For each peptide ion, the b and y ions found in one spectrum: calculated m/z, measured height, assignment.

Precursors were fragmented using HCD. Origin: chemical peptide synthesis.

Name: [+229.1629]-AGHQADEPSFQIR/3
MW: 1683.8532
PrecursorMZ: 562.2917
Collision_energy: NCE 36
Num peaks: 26
120.08 30 imm(F)
175.12 130 y1
248.15 180 b3++
288.20 40 y2
301.21 50 b1
312.18 799 b4++
325.68 20 y5++
347.70 220 b5++
358.23 260 b2
374.21 140 y6++
405.21 649 b6++
416.26 60 y3
469.73 130 b7++
495.29 839 b3
518.26 20 b8++
563.33 110 y4
623.35 60 b4
650.36 260 y5
694.38 20 b5
747.41 999 y6
809.41 110 b6
876.46 300 y7
938.45 60 b7
991.48 300 y8
1062.52 230 y9
1190.58 20 y10

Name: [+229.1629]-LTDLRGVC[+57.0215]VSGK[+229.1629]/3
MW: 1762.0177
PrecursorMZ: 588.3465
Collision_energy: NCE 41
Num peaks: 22
343.25 180 b1
376.28 130 y1
414.76 50 b5++
433.30 220 y2
443.27 20 b6++
444.30 100 b2
492.81 10 b7++
520.33 579 y3
546.31 30 y8++
559.33 999 b3
572.82 40 b8++
602.86 779 y9++
619.40 180 y4
660.37 20 y10++
665.87 10 b10++
672.41 100 b4
694.38 20 b11++
710.89 50 y11++
779.43 210 y5
828.51 10 b5
878.50 30 y6
935.52 130 y7

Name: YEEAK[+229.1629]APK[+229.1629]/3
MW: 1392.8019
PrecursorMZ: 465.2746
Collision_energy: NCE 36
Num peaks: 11
237.17 100 y2++
293.11 280 b2
376.28 280 y1
422.16 50 b3
451.32 190 y4++
473.33 999 y2
486.83 320 y5++
544.37 180 y3
551.36 509 y6++
615.88 220 y7++
850.45 20 b5

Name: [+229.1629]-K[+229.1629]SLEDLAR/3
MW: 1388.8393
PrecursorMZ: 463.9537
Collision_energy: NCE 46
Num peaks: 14
175.12 999 y1
246.16 140 y2
294.22 70 b1++
337.73 110 b2++
359.24 619 y3
394.28 130 b3++
458.80 160 b4++
474.27 120 y4
516.31 529 b5++
587.43 20 b1
603.31 50 y5
716.39 30 y6
803.43 90 y7
1031.61 10 b5

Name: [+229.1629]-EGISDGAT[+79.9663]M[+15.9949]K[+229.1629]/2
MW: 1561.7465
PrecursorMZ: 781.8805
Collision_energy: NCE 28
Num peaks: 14
359.21 190 b1
376.28 200 y1
416.23 50 b2
523.31 440 y2
529.32 200 b3
616.35 90 b4
704.33 50 y3
731.38 999 b5
788.40 40 b6
832.38 370 y5
859.44 80 b7
947.41 40 y6
1034.44 50 y7
1204.55 50 y9

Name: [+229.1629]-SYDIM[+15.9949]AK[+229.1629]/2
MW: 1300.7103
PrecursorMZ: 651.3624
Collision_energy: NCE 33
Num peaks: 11
317.20 280 b1
376.28 220 y1
447.31 190 y2
480.27 140 b2
595.29 999 b3
707.43 230 y4
708.38 170 b4
822.46 50 y5
855.41 50 b5
926.45 20 b6
985.52 40 y6

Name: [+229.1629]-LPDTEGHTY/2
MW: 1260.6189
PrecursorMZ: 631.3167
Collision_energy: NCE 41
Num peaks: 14
182.08 110 y1
283.13 80 y2
343.25 999 b1
420.19 40 y3
440.31 30 b2
477.21 20 y4
490.26 20 b7++
540.78 60 b8++
555.33 729 b3
656.38 300 b4
707.30 10 y6
785.42 579 b5
842.45 899 b6
919.38 30 y8

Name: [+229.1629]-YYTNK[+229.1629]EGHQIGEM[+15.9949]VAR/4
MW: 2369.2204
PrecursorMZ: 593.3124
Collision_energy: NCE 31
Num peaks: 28
175.12 144 y1
246.16 21 y2
339.67 21 y6++
345.22 31 y3
393.23 10 b1
396.21 21 y7++
460.24 21 y8++
484.59 288 b8+++
492.26 62 y4
527.28 999 b9+++
528.77 41 y9++
556.30 82 b2
564.83 72 b5++
564.98 237 b10+++
583.98 93 b11+++
621.30 41 y5
627.00 82 b12+++
629.35 309 b6++
657.34 72 b3
657.86 505 b7++
676.01 41 b13+++
678.32 566 y6
709.03 51 b14+++
726.39 690 b8++
732.71 41 b15+++
790.42 113 b9++
791.41 371 y7
919.47 124 y8

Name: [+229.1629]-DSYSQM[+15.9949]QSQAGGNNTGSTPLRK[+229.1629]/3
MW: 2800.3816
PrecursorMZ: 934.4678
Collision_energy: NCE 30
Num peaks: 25
266.69 50 y2++
345.20 729 b1
371.76 260 y4++
376.28 509 y1
422.28 80 y5++
432.23 539 b2
465.80 30 y6++
494.31 220 y7++
532.38 60 y2
544.83 130 y8++
595.29 719 b3
601.86 100 y9++
645.46 20 y3
658.88 70 y10++
682.32 629 b4
687.39 130 y11++
715.90 380 y12++
742.51 310 y4
751.42 290 y13++
810.38 999 b5
815.45 190 y14++
843.56 100 y5
858.96 260 y15++
922.99 170 y16++
930.59 60 y6

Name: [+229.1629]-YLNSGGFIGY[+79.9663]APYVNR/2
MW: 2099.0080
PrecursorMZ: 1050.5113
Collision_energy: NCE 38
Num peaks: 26
175.12 380 y1
289.16 240 y2
388.23 250 y3
393.23 999 b1
506.32 420 b2
551.29 40 y4
620.36 370 b3
648.35 370 y5
707.39 150 b4
719.38 150 y6
764.41 110 b5
821.44 240 b6
962.41 40 y7
968.50 380 b7
1019.43 210 y8
1081.59 240 b8
1132.52 80 y9
1138.61 170 b9
1279.59 40 y10
1336.61 80 y11
1381.64 100 b10
1393.63 100 y12
1452.68 90 b11
1480.66 100 y13
1594.70 50 y14
1707.79 60 y15